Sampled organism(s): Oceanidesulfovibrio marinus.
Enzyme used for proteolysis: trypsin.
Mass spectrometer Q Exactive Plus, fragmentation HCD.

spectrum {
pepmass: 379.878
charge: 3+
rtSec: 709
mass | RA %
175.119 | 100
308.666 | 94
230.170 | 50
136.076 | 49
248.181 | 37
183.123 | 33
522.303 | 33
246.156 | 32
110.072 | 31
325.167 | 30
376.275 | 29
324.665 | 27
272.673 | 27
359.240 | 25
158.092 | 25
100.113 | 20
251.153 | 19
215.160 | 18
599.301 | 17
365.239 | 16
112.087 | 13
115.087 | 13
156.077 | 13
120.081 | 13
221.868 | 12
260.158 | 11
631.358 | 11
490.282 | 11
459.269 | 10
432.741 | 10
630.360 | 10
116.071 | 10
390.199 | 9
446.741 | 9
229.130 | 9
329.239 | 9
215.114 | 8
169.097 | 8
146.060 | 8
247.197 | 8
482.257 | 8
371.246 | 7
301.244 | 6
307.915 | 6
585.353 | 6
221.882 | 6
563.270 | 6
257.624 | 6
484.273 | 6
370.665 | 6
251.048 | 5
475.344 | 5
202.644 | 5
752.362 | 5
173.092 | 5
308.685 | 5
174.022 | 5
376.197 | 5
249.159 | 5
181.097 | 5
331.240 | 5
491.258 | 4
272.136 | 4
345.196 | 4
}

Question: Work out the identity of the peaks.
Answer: 112.087 R-NH3 immonium, 136.076 Y immonium, 158.092 y1-NH3, 175.119 y1, 229.130 y2-NH3, 230.170 intact tag, 246.156 y2, 251.153 b2^2+, 308.666 b3^2+, 359.240 y3, 390.199 b4^2+, 446.741 b5^2+, 482.257 b6^2+, 484.273 b2-NH3, 522.303 y4, 599.301 b3-NH3, 752.362 y6

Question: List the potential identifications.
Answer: (+229.16)-RDDYLAR
Chance of being right: 0.99

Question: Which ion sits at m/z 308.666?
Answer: The ion observed at m/z 308.666 is b3^2+. It represents the first 3 residues (RDD), charge 2+.

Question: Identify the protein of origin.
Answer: ABC transporter ATP-binding protein (E8L03_18090, A0ABX6NJ93), residues 113 to 119; number of other genes with the same peptide: 2.

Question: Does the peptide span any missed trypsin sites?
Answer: Yes; the enzyme missed 1, after R1.